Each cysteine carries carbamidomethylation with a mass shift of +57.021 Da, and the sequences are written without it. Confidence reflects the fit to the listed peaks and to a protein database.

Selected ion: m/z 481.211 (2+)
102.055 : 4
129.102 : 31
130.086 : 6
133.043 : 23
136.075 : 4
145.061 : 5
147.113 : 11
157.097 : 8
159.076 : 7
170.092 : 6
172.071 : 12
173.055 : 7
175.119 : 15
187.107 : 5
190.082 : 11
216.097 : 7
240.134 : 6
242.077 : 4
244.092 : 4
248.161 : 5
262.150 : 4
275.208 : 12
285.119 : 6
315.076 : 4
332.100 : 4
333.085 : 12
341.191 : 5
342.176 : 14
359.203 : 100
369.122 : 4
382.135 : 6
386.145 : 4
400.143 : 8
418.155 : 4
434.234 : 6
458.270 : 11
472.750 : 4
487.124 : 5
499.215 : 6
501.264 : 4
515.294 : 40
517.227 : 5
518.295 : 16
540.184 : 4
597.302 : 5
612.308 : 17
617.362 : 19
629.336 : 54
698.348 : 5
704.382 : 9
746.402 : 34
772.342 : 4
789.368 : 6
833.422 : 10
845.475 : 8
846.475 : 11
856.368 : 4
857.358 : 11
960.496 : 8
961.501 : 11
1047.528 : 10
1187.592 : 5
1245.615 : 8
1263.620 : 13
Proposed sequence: DGCNGVPSR
ID confidence: 99%
Monoisotopic mass: 960.4083 Da
Order not shown by the fragments: D1-G2
Peak assignments: y1 = 175.119, y2 = 262.150, y3 = 359.203, y4 = 458.270, y5 = 515.294, y6 = 629.336, y7 = 789.368, b2 = 173.055, b3 = 333.085, y3-18 = 341.191, y3-17 = 342.176, y6-17 = 612.308, y7-17 = 772.342, b3-18 = 315.076, b5-17 = 487.124, a2 = 145.061, GV-28 internal = 129.102, GV internal = 157.097, NG internal = 172.071, GCN internal = 332.100, Imm-C(cam) = 133.043

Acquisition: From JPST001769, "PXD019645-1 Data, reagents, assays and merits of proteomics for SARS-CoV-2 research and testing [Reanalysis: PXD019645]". The digest was prepared with trypsin. What were the spectra measured on? Orbitrap Fusion Lumos.